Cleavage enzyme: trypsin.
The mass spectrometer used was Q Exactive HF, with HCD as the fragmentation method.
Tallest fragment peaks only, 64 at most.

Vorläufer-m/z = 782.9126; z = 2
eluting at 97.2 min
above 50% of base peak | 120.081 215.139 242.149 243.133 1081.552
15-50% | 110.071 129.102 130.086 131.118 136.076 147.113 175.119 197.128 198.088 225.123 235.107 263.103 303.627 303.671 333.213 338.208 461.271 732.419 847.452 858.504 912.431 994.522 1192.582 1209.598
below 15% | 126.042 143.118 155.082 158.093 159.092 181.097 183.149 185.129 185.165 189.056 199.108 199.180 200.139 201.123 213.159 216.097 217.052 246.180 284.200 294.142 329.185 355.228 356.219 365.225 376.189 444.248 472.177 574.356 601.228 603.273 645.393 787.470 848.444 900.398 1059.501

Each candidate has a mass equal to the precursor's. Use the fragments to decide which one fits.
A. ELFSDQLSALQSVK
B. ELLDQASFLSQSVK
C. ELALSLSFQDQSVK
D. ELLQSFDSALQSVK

Selected: D, ELLQSFDSALQSVK.

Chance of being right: 99%
Interpreted peaks: 120.081 [immonium F]; 129.102 [y1-H2O]; 130.086 [y1-NH3]; 147.113 [y1]; 185.129 [internal AL]; 198.088 [internal QS-H2O]; 215.139 [a2]; 216.097 [internal QS]; 225.123 [b2-H2O]; 235.107 [internal SF]; 242.149 [internal LQ]; 243.133 [b2]; 246.180 [y2]; 263.103 [internal FD]; 329.185 [internal LQS]; 333.213 [y3]; 338.208 [b3-H2O]; 356.219 [b3]; 444.248 [y4-NH3]; 461.271 [y4]; 574.356 [y5]; 645.393 [y6]; 732.419 [y7]; 847.452 [y8]; 994.522 [y9]; 1081.552 [y10]; 1192.582 [y11-NH3]; 1209.598 [y11]